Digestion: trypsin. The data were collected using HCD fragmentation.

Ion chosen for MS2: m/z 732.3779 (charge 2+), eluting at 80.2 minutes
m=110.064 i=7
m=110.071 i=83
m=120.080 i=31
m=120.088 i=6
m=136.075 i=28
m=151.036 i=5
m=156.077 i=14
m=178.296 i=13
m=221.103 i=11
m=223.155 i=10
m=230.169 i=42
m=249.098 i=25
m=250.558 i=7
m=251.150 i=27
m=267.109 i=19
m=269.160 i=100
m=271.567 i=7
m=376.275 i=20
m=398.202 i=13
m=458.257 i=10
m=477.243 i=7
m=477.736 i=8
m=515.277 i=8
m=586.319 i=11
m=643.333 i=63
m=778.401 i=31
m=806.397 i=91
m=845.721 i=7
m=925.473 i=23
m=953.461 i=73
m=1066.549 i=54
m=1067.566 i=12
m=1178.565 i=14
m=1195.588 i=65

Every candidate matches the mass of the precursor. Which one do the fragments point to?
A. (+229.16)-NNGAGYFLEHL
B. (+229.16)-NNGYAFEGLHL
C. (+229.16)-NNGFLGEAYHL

The answer is A. b and y ions matched: 10 for A, 4 for B and 4 for C.

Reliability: confident
Peak identities:
110.071: imm H
120.080: imm F
136.075: imm Y
230.169: tag ion
249.098: EH-H2O internal
251.150: y(2)-H2O
267.109: EH internal
269.160: y(2)
398.202: y(3)
458.257: b(2)
515.277: b(3)
586.319: b(4)
643.333: b(5)
778.401: a(6)
806.397: b(6)
925.473: a(7)
953.461: b(7)
1066.549: b(8)
1178.565: b(9)-NH3
1195.588: b(9)